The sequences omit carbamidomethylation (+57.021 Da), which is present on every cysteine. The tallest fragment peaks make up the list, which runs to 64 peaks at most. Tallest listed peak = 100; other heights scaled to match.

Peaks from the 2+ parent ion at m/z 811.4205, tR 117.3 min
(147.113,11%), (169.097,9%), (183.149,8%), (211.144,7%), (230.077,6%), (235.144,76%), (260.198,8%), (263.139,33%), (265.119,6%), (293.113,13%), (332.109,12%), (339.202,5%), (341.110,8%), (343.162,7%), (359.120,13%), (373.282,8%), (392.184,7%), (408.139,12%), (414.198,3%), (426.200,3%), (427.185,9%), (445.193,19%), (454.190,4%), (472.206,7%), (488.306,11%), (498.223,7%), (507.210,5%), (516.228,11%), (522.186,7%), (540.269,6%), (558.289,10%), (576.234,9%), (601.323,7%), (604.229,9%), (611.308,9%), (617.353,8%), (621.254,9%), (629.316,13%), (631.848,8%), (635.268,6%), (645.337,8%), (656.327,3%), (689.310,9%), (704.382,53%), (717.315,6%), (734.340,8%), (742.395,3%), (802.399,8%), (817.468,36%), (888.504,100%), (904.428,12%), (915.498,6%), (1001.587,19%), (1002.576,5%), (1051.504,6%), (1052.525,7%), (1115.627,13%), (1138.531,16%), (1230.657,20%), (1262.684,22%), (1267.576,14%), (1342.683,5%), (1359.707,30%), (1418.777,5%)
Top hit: VYEDNIAISEDLIK - 99%
Modified residues: none
Formula: C72H116N16O26
Calculated mass: 1620.8247 Da
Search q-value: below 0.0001
Protein: Prolyl oligopeptidase (B9G79_02160, A0A1Z3N4W7)
Taxon: Bdellovibrio bacteriovorus
Observed mass: 1620.826 Da
Marked peaks:
(147.113,11%) = y1, (169.097,9%) = none, (183.149,8%) = none, (211.144,7%) = none, (230.077,6%) = int(DN), (235.144,76%) = a2, (260.198,8%) = y2, (263.139,33%) = b2, (265.119,6%) = int(YE-CO), (293.113,13%) = int(YE), (332.109,12%) = int(SED), (339.202,5%) = none, (341.110,8%) = int(EDN-H2O), (343.162,7%) = int(DNI), (359.120,13%) = int(EDN), (373.282,8%) = y3, (392.184,7%) = b3, (408.139,12%) = int(YED), (414.198,3%) = int(DNIA), (426.200,3%) = none, (427.185,9%) = none, (445.193,19%) = int(ISED), (454.190,4%) = none, (472.206,7%) = int(EDNI), (488.306,11%) = y4, (498.223,7%) = none, (507.210,5%) = b4, (516.228,11%) = none, (522.186,7%) = int(YEDN), (540.269,6%) = none, (558.289,10%) = none, (576.234,9%) = none, (601.323,7%) = none, (604.229,9%) = b5-NH3, (611.308,9%) = none, (617.353,8%) = y5, (621.254,9%) = b5, (629.316,13%) = none, (631.848,8%) = none, (635.268,6%) = none, (645.337,8%) = none, (656.327,3%) = none, (689.310,9%) = none, (704.382,53%) = y6, (717.315,6%) = b6-NH3, (734.340,8%) = b6, (742.395,3%) = none, (802.399,8%) = none, (817.468,36%) = y7, (888.504,100%) = y8, (904.428,12%) = none, (915.498,6%) = none, (1001.587,19%) = y9, (1002.576,5%) = none, (1051.504,6%) = none, (1052.525,7%) = none, (1115.627,13%) = y10, (1138.531,16%) = none, (1230.657,20%) = y11, (1262.684,22%) = none, (1267.576,14%) = none, (1342.683,5%) = y12-NH3, (1359.707,30%) = y12, (1418.777,5%) = none

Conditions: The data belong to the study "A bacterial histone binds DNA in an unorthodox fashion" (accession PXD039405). Enzymatic digestion was performed using trypsin. For these spectra the fragmentation method was HCD.